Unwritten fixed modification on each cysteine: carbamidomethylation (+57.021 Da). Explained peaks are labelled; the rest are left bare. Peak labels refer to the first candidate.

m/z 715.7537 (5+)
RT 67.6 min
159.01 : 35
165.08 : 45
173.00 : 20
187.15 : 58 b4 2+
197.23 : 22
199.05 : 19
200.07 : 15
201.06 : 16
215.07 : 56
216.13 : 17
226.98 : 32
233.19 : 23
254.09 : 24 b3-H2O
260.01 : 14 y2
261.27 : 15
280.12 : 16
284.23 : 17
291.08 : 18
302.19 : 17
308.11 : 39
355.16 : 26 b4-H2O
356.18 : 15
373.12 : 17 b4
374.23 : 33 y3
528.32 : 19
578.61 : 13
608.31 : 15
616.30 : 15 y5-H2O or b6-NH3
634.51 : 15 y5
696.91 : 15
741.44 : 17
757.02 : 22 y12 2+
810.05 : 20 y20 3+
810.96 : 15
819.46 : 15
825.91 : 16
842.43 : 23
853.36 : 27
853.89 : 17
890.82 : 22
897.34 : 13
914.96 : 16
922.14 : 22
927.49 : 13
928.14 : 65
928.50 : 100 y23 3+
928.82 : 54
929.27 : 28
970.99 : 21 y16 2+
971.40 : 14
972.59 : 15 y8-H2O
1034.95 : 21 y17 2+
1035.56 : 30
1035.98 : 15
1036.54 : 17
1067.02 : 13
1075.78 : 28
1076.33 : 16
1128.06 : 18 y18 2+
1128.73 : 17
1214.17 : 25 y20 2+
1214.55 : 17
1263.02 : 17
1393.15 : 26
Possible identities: {"ASLTLFCPEEGDWKNSNLDRHNLQDFINIK": "90%"}
PTMs: only the fixed ones
Calculated mass: 3573.7311 Da
Share of listed intensity explained: 29%
Backbone bonds with an ion: 10 of 29
Residues whose order the peaks leave open: A1-T4, L5-C7, P8-E10, G11-D12, N15-L18, D19-D25, F26-I27, I29-K30

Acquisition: Sample: Homo sapiens. Experimental condition: strain: U2OS; material: cell lysate immunoprecipitate; treatment: neocarzinostatin; time: 30 min; antibody: S2P-RNAPII; extract: immunoprecipitation, on-bead digestion. The sample was digested using trypsin. MS2 spectra: HCD, acquired on Orbitrap Fusion Lumos. Fragment masses are of low resolution, good to about 0.5 m/z.